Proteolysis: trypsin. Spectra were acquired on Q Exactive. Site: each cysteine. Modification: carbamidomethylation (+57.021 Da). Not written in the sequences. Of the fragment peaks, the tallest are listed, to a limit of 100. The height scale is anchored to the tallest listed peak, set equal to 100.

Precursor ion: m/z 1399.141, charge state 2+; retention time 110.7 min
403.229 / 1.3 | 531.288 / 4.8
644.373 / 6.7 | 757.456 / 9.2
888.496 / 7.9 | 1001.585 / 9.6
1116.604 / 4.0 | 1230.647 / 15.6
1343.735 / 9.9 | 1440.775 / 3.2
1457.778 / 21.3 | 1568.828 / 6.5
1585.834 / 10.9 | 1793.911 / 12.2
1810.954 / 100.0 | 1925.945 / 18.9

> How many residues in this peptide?
The peptide is 24 residues long.

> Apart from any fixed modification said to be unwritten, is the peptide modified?
Yes, it bears oxidation on M3.

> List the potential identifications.
SSM[+15.9949]SENGYDPQQNLNDLMLLQLDR (prob. 99%)

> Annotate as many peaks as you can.
y3 403.229, y4 531.288, y5 644.373, y6 757.456, y7 888.496, y8 1001.585, y9 1116.604, y10 1230.647, y11 1343.735, y12 1457.778, y13 1585.834, y15 1810.954, y15-NH3 1793.911

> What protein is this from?
Azurocidin (AZU1, P20160), residues 100 to 123.